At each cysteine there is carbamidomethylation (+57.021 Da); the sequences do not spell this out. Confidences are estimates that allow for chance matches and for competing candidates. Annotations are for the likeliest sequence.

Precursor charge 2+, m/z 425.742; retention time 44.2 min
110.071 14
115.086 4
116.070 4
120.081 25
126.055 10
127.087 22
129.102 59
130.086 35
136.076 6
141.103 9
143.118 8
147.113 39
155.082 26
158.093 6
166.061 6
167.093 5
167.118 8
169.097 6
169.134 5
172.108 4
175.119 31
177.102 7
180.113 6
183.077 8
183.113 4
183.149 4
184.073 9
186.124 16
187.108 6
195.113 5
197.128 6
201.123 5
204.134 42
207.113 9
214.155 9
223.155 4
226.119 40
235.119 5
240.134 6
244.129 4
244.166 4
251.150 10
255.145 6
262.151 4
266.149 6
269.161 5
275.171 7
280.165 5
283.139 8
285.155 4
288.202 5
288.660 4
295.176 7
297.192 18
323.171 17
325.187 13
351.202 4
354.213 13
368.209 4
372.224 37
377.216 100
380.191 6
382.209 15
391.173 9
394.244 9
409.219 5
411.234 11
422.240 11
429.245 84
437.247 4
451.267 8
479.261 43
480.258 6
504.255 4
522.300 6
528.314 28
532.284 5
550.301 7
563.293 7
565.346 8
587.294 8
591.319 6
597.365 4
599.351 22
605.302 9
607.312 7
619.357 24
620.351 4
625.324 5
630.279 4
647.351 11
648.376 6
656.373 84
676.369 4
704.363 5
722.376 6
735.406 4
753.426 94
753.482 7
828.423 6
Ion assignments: internal PG-CO (127.09), y1-H2O+ (129.10), y1-NH3+ (130.09), internal PA-CO (141.10), y1+ (147.11), internal PG (155.08), a2+ (167.12), internal PA (169.10), b2-H2O+ (177.10), y2-H2O+ (186.12), y2-NH3+ (187.11), b2+ (195.11), y2+ (204.13), internal PGA (226.12), y3+ (275.17), internal GPAG (283.14), internal GAVG (285.16), a4+ (295.18), b4+ (323.17), internal PGAV (325.19), y4-H2O+ (354.21), y4+ (372.22), y9++ (377.22), internal PGAVG (382.21), a5+ (394.24), b5+ (422.24), y5+ (429.25), a6+ (451.27), b6+ (479.26), y6+ (528.31), y7+ (599.35), a8+ (619.36), b8+ (647.35), y8+ (656.37), y9+ (753.43)
Ranked matches: {"PPGAVGPAGK": 0.99}
Modifications: none | Molecular formula: C38H63N11O11 | Calculated mass: 849.4709 Da | Explained intensity: 68% | Protein match: Collagen alpha-1(I) chain (COL1A1, P02452) | Protein positions: 603-612 | Protein's organism: Homo sapiens | Residues whose order the peaks leave open: none

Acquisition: Biological source: Homo sapiens. The sample: clinical group: histologically normal; time: fetal; material: placenta; extract: basic reversed-phase peptide fractionation; method: basic reversed-phase fractionation, LTQ Orbitrap Elite; fraction: 14. MS2 fragmentation method: HCD.